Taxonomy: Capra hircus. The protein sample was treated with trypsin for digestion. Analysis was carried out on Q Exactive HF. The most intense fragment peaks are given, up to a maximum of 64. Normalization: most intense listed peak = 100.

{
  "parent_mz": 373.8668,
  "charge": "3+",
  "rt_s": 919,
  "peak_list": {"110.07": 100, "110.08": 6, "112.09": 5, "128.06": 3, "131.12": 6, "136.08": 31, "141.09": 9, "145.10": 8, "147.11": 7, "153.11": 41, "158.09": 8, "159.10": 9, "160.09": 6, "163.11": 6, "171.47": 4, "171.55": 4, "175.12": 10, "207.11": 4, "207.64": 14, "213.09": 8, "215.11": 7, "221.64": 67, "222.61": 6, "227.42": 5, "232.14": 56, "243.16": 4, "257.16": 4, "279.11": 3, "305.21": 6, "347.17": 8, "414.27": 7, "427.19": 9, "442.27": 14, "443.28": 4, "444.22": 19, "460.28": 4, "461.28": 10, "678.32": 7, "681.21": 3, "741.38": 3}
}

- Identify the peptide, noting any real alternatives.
  #1 (+304.21)-HAYPDGR - 99%

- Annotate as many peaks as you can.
  110.07 imm. H | 112.09 imm. R-NH3 | 136.08 imm. Y | 158.09 y1-NH3+ | 175.12 y1+ | 213.09 internal-PD | 215.11 y2-NH3+ | 221.64 b1++ | 222.61 y4++ | 232.14 y2+ | 257.16 b2++ | 347.17 y3+ | 414.27 a1+ | 427.19 y4-NH3+ | 442.27 b1+ | 444.22 y4+ | 678.32 y6+